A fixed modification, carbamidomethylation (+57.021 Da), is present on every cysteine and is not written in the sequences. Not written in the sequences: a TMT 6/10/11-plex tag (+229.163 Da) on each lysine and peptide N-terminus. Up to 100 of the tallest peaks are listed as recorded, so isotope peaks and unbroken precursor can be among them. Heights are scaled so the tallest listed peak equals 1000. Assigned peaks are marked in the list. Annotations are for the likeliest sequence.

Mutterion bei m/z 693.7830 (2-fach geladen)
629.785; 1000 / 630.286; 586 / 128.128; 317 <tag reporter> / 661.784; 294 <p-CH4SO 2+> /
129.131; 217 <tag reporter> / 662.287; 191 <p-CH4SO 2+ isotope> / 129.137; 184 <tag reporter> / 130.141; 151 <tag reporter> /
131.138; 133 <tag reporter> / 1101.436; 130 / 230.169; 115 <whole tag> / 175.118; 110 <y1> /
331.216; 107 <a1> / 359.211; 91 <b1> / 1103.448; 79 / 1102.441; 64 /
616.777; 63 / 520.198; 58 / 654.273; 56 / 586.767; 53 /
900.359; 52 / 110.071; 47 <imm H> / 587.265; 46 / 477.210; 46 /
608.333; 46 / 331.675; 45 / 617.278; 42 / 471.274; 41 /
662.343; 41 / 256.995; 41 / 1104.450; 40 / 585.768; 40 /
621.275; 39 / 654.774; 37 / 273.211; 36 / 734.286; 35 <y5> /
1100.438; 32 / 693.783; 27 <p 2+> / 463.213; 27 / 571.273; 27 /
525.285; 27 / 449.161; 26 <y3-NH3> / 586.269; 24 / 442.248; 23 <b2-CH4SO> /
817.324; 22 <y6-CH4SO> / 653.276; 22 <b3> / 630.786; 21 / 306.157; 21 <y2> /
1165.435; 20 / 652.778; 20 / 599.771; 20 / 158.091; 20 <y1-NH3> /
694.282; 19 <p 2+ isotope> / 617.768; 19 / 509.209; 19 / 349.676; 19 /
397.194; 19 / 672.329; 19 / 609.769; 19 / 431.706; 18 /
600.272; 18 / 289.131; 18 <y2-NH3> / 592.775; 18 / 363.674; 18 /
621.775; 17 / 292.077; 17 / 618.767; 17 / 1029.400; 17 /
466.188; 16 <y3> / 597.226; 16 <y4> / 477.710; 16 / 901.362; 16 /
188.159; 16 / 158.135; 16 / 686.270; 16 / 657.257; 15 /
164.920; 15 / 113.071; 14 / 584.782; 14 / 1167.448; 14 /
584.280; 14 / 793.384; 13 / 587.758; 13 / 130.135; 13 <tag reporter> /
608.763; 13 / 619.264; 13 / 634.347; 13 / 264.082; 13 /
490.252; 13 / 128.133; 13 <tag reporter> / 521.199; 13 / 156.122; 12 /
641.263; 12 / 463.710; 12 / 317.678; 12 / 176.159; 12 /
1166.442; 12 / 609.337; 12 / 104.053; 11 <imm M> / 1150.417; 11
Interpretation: EM(+15.99)M(+15.99)HMCMR [99%]
Backbone bonds with an ion: 6 of 7 | Measured neutral mass: 1385.551 Da

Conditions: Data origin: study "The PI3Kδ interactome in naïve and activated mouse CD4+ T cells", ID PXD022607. Organism: Mus musculus. Cleavage enzyme: trypsin. Instrument used: Q Exactive Plus. Fragmentation used: HCD.